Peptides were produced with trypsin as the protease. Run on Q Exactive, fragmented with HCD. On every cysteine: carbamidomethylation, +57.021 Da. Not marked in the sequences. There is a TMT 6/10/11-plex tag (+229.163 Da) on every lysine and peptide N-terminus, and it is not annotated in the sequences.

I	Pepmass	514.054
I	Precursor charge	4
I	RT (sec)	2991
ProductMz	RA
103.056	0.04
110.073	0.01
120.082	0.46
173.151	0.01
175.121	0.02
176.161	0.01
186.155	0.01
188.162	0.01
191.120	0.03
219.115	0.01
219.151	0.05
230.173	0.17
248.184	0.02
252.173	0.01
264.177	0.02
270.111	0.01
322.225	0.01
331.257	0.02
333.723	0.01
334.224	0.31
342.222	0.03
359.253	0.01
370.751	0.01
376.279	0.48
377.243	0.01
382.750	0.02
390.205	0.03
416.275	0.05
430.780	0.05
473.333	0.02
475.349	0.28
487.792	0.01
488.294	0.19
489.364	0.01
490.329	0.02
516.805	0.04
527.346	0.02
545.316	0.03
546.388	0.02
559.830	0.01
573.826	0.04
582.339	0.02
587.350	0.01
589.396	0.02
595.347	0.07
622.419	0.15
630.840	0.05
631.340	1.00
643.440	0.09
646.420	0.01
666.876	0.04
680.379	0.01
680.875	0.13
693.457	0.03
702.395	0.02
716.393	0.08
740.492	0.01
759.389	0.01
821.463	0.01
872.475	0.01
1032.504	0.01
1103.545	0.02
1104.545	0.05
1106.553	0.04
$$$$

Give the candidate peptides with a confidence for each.
CLKDGGGDVAFVK (99%)

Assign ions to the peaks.
376.279 (y1), 475.349 (y2), 622.419 (y3), 693.457 (y4), 390.205 (b1), 430.780 (b3(2+)), 488.294 (b4(2+)), 516.805 (b5(2+)), 545.316 (b6(2+)), 573.826 (b7(2+)), 631.340 (b8(2+)), 680.875 (b9(2+)), 716.393 (b10(2+)), 359.253 (y1-NH3), 191.120 (internal AF-CO), 219.115 (internal AF), 120.082 (immonium F), 230.173 (cleaved tag)

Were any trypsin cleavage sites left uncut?
Yes, 1: after K3.